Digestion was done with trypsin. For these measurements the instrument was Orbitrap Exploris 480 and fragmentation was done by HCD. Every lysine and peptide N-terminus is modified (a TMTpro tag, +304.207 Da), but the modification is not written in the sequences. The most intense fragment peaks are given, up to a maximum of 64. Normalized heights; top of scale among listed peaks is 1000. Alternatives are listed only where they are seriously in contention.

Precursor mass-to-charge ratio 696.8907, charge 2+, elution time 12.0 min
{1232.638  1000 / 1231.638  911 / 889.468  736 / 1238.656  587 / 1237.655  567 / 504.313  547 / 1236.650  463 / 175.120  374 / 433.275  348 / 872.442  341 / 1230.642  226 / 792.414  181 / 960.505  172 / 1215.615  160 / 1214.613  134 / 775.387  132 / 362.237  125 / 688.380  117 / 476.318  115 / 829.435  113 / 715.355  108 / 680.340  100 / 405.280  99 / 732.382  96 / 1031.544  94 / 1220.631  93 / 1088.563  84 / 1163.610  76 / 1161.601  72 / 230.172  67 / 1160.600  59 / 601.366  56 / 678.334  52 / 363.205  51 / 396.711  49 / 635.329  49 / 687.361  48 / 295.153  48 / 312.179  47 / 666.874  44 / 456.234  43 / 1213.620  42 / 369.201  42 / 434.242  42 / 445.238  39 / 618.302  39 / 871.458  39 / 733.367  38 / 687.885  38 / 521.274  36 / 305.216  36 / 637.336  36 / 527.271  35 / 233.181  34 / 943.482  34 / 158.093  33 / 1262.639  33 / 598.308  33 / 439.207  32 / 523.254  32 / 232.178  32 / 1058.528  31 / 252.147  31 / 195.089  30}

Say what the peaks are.
175.120 [y1 +R]; 312.179 [y2 +H]; 369.201 [y3 +G]; 456.234 [y4 +S]; 527.271 [y5 +A]; 598.308 [y6 +A]; 792.414 [y8 +PP]; 396.711 [y8^2]; 889.468 [y9 +P]; 445.238 [y9^2]; 960.505 [y10 +A]; 1031.544 [y11 +A]; 362.237 [b1 +G]; 433.275 [b2 +A]; 504.313 [b3 +A]; 601.366 [b4 +P]; 158.093 [y1-17]; 295.153 [y2-17]; 439.207 [y4-17]; 678.334 [y7-17]; 775.387 [y8-17]; 871.458 [y9-18]; 872.442 [y9-17]; 943.482 [y10-17]; 405.280 [a2]; 476.318 [a3]; 687.885 [prec-18^2]; 688.380 [prec-17^2]; 195.089 [int GH]; 363.205 [int APPP]; 434.242 [int PPPAA]; 521.274 [int PPPAAS]; 305.216 [cleaved tag]

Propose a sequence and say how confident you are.
GAAPPPAASGHR
ID confidence: 0.99

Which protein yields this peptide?
Microtubule-associated protein 1A (Map1a, Q9QYR6), residues 510 to 521.

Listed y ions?
y1, y2, y3, y4, y5, y6, y8, y9, y10 and y11.

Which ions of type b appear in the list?
b1, b2, b3 and b4.

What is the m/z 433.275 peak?
The annotation at m/z 433.275 is b2, which stands for the first 2 residues (GA), charge 1+.